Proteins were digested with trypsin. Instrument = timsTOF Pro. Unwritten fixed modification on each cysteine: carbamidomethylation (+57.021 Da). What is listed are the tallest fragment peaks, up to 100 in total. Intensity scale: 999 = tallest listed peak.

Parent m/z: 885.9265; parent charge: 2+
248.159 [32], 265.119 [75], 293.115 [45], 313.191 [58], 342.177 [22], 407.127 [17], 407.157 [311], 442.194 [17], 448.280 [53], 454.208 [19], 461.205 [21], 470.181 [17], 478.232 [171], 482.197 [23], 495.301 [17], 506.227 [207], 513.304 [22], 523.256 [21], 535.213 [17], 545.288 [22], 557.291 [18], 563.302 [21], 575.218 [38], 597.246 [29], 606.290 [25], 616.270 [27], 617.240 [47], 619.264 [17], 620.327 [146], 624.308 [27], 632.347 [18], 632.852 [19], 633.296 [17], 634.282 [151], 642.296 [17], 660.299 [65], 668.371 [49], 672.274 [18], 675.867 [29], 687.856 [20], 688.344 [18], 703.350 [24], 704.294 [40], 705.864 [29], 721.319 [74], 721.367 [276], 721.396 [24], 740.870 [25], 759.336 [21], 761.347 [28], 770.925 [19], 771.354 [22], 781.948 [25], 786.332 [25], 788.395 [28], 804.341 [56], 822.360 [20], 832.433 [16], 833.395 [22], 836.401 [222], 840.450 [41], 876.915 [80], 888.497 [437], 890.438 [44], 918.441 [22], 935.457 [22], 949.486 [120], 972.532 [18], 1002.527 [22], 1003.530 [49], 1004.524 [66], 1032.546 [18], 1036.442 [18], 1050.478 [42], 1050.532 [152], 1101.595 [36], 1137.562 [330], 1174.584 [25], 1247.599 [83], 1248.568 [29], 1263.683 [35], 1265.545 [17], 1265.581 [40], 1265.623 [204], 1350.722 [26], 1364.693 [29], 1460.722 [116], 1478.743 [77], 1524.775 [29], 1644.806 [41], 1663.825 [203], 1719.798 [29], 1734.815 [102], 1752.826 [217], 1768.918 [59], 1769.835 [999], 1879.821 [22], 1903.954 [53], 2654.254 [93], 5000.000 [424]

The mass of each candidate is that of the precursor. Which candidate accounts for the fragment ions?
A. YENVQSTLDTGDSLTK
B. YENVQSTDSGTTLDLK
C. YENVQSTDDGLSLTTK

Answer: A
Matched b and y ion counts: 20 for A, 12 for B and 13 for C.

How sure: 0.99
Interpreted peaks:
1137.56,y11
407.16,b3
721.37,y7
836.40,y8
506.23,b4
1265.62,y12
478.23,a4
1050.53,y10
634.28,b5
620.33,y6
949.49,y9
1460.72,y14-18
1247.60,y12-18
876.92,precursor-18^2
1478.74,y14
265.12,a2
721.32,b6
804.34,b7-18
448.28,y4
293.12,b2
1050.48,b9
704.29,b6-17
248.16,y2
1364.69,y13
616.27,b5-18
624.31,y12-18^2
606.29,a5
703.35,y7-18
935.46,b8
342.18,int NVQ
545.29,y5-18
563.30,y5
822.36,b7